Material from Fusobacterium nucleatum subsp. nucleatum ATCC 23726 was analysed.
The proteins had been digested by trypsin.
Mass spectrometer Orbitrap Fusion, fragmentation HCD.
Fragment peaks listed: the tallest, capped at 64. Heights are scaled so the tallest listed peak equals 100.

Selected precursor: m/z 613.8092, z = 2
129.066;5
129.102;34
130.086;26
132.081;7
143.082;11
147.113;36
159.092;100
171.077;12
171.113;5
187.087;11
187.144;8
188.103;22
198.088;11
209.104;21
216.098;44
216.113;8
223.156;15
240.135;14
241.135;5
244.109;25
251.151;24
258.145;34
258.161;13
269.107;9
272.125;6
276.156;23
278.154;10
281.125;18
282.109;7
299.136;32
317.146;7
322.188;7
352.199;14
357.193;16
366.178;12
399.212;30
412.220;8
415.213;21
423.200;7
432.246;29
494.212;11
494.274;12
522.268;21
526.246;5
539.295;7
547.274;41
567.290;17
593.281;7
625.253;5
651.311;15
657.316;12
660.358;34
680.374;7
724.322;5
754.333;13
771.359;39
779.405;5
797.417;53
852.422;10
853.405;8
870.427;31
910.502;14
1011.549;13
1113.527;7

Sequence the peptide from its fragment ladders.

In neutral form, the 2+ precursor at m/z 613.8092 has a mass of 1225.604 Da.

The y ladder begins at 19.018 (water plus a proton) and is read from the C-terminus:
y1 147.113: +128.095 = K
y2 278.154: +131.041 = M
y3 415.213: +137.059 = H
y5 657.316: +242.103 = a gap consistent with N + Q
y6 771.359: +114.043 = N
y7 870.427: +99.068 = V
y9 1113.527: +243.100 = a gap consistent with D + Q, or E + N, or G + W
From the last y ion to the intact peptide (MH+): 113.08 = L/I

The b-ion series, read from the N-terminus, with a start of 1.007 (one proton):
b2 171.113: +170.106 = a gap consistent with A + V, or G + L/I
b3 357.193: +186.080 = W

Given the precursor mass, the b ion at 171.113 and the y ion at 1113.527 break bonds that are 57.02 apart: G

Result: LGWVN(242.103 Da)HMK, incomplete where a mass is shown. I and L are not distinguished.

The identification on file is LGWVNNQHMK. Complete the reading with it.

- NQ: calculated 242.102, observed 242.103
Calculated mass 1225.603 Da; observed 1225.604 Da.

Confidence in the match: 99%
Ions assigned:
- immonium W, 159.092
- y6, 771.359
- y1, 147.113
- y1-H2O, 129.102
- y7, 870.427
- y1-NH3, 130.086
- y3, 415.213
- b3, 357.193
- y6-NH3, 754.333
- y5, 657.316
- internal NNQH, 494.212
- y2, 278.154
- y7-NH3, 853.405
- y9, 1113.527
- y4-NH3, 526.246
- b2, 171.113